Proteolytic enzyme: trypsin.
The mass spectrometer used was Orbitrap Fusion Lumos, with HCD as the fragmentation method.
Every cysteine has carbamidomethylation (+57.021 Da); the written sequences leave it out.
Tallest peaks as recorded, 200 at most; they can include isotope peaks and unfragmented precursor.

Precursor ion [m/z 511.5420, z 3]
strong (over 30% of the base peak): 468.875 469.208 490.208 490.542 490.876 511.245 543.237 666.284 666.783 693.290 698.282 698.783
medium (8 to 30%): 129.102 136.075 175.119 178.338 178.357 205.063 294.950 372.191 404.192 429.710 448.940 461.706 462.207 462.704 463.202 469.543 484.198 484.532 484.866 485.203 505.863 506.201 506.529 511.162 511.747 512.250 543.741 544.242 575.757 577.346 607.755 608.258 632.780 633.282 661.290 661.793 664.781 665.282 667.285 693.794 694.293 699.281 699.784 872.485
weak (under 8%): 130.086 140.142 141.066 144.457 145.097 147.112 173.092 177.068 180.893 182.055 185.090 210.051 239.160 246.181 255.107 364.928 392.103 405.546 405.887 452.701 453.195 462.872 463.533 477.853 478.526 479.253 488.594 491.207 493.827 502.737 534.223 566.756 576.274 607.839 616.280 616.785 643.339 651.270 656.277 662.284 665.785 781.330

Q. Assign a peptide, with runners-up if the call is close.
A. M[Oxidation]GNEYDREEM[Oxidation]AR 0.99

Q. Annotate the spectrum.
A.
ion	m/z
immonium Y	136.075
b2-CH4SO	141.066
y1	175.119
a2	177.068
b2	205.063
b3-CH4SO	255.107
y6-CH4SO++	372.191
y6++	404.192
y7-CH4SO++	429.710
y7-H2O++	452.701
y7-NH3++	453.195
y7++	461.706
y7++ 13C	462.207
y7++ 13C2	462.704
y7++ 13C3	463.202
parent-CH4SO+++	490.208
parent-CH4SO+++ 13C	490.542
parent-CH4SO+++ 13C2	490.876
parent-CH4SO+++ 13C3	491.207
parent-NH3+++	505.863
b8++	506.201
y8++	543.237
y8++ 13C	543.741
y8++ 13C2	544.242
y9-CH4SO++	575.757
y9++	607.755
y9++ 13C	608.258
y10-CH4SO++	632.780
y10-CH4SO++ 13C	633.282
y5	651.270
y11-CH4SO++	661.290
y11-CH4SO++ 13C	661.793
y10++	664.781
y10++ 13C	665.282
y10++ 13C2	665.785
y11++	693.290
y11++ 13C	693.794
y11++ 13C2	694.293

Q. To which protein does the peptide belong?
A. Proline-rich receptor-like protein kinase PERK1 (PERK1, Q9LV48), residues 516 to 527 (shared; other genes: 3).

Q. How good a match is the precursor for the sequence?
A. The error is +0.7 ppm, given a calculated m/z of 511.5417.

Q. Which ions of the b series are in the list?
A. b2 and b8.

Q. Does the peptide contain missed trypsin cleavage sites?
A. Number missed: 1, directly after R7.